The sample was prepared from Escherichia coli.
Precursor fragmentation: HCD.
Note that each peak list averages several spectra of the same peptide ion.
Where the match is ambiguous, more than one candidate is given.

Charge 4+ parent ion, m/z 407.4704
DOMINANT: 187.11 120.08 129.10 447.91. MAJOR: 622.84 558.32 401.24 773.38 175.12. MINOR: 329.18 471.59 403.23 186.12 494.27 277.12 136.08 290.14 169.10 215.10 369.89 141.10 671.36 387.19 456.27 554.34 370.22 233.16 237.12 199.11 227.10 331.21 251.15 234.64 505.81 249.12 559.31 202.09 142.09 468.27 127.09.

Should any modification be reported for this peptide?
Nope.

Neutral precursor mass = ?
With 1.00728 as the proton mass, (m/z − 1.00728) × 4 = 1625.852 Da.

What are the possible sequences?
  DVAPEKADLPRPYR - 0.99

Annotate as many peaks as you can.
a2 at 187.11; y11³⁺ at 447.91; y10²⁺ at 622.84; y9²⁺ at 558.32; y6²⁺ at 401.24; y1 at 175.12; EKA internal at 329.18; y12³⁺ at 471.59; y8²⁺ at 494.27; imm(Y) at 136.08; AP internal at 169.10; b2 at 215.10; AP-CO internal at 141.10; y11²⁺ at 671.36; PE-CO internal at 199.11; PE internal at 227.10

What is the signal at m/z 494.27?
The peak at m/z 494.27 is assigned to y8²⁺, which represents the last 8 residues (ADLPRPYR), charge 2+.

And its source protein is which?
Constitutive ornithine decarboxylase (speC, P21169), residues 263 to 276.

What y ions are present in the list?
y1, y6, y8, y9, y10, y11 and y12.

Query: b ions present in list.
b2.